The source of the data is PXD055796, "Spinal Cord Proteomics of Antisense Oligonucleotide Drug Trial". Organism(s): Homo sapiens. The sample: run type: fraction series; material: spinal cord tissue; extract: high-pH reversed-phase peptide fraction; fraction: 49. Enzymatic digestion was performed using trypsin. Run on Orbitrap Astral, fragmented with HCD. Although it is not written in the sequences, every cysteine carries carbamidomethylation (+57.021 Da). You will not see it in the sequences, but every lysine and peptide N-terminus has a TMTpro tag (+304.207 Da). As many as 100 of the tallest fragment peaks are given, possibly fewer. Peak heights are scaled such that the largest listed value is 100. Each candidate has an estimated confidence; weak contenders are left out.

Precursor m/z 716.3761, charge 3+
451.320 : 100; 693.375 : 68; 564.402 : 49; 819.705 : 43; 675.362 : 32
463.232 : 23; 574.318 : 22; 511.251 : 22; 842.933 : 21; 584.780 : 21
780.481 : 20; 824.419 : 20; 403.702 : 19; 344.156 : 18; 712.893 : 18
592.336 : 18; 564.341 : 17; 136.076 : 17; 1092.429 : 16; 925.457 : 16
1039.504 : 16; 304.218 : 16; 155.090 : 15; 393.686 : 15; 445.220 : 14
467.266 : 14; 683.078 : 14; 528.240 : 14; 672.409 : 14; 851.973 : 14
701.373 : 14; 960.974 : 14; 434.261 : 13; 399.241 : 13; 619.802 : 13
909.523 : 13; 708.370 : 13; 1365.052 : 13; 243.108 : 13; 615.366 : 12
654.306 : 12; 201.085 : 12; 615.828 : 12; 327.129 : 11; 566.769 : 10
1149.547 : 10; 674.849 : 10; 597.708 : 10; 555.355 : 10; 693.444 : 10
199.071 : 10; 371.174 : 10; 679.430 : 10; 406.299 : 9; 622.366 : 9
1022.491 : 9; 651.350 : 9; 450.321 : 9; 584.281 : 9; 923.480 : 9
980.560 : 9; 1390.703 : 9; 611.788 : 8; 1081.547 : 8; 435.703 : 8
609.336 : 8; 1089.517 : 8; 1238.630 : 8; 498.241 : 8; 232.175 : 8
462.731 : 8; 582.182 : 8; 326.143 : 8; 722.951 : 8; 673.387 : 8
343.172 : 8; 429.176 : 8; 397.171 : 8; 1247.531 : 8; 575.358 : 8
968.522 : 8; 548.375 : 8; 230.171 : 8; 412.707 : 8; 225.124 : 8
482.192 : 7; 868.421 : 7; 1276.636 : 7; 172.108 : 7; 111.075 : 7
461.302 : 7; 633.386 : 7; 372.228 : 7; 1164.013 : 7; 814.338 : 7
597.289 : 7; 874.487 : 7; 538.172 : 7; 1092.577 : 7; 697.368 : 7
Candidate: EASTMTNQAESEIK
Confidence: 99%
Calculated monoisotopic mass: 2146.1073 Da | Precursor error: -0.4 ppm | Cleavages seen: 12 of 13 | Source protein: G protein-regulated inducer of neurite outgrowth 3 (GPRIN3, Q6ZVF9) | Precursor neutral mass: 2146.106 Da | Residues the ladder does not order: A2-S3
Fragment assignments:
- 451.320: y1
- 693.375: b4
- 564.402: y2
- 675.362: b4-H2O
- 574.318: b3-H2O
- 780.481: y4
- 824.419: b5
- 344.156: int TNQ
- 592.336: b3
- 564.341: a3
- 925.457: b6
- 1039.504: b7
- 434.261: b1
- 909.523: y5
- 1149.547: b8-H2O
- 693.444: y3
- 1022.491: b7-NH3
- 980.560: y6